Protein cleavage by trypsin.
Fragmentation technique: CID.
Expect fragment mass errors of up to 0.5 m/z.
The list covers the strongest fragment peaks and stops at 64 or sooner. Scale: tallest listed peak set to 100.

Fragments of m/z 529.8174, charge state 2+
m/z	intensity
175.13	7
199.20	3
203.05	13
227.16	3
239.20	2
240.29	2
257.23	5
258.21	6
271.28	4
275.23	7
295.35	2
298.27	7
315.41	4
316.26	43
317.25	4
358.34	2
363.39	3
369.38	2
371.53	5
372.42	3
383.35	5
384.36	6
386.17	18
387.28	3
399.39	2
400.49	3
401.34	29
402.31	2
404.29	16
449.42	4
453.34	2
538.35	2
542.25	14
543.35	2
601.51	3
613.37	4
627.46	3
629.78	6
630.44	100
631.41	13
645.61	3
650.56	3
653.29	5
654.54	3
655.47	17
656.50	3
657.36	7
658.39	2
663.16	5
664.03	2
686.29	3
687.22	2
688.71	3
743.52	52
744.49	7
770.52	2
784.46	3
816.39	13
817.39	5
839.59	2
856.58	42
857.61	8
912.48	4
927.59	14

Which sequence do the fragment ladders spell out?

Converting the precursor at m/z 529.8174 (2+) to neutral mass gives 1057.620 Da.

In the y series, reading runs from the C-terminus and begins at water plus a proton (19.018):
y2 275.23: +256.21 = perhaps K/Q + K/Q
y3 404.29: +129.06 = E
y5 630.44: +226.15 = tentatively E + P, or L/I + L/I, order unknown
y6 743.52: +113.08 = L/I
y7 856.58: +113.06 = L/I
y8 927.59: +71.01 = A
Whole peptide (MH+) minus the last y ion: 131.04 = M

b series, N-terminal end first, starting from the mass of a proton (1.007):
b2 203.05: +202.04 = tentatively A + M, or D + S, or T + T, order unknown
b3 316.26: +113.21 = L/I
b5 542.25: +225.99 = tentatively E + P, or L/I + L/I, order unknown
b6 655.47: +113.22 = L/I
b7 784.46: +128.99 = E
b8 912.48: +128.02 = K/Q
MH+ less water exceeds the last b ion by 128.14, corresponding to K/Q

b 542.25 plus y 630.44 differs from the neutral mass plus two protons by 113.06 = L/I

The peptide that matches is MALILIEQK, with a calculated mass of 1057.621 Da. Note that the steps do not separate L from I or K from Q.

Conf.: 99%
Peaks accounted for: a2 at 175.13 | b2 at 203.05 | y2-18 at 257.23 | y2-17 at 258.21 | y2 at 275.23 | b3-18 at 298.27 | b3 at 316.26 | y3-18 at 386.17 | a4 at 401.34 | y3 at 404.29 | b5 at 542.25 | b5 13C at 543.35 | y5-17 at 613.37 | a6 at 627.46 | y5 at 630.44 | y5 13C at 631.41 | b6 at 655.47 | b6 13C at 656.50 | y6 at 743.52 | y6 13C at 744.49 | b7 at 784.46 | y7-17 at 839.59 | y7 at 856.58 | y7 13C at 857.61 | b8 at 912.48 | y8 at 927.59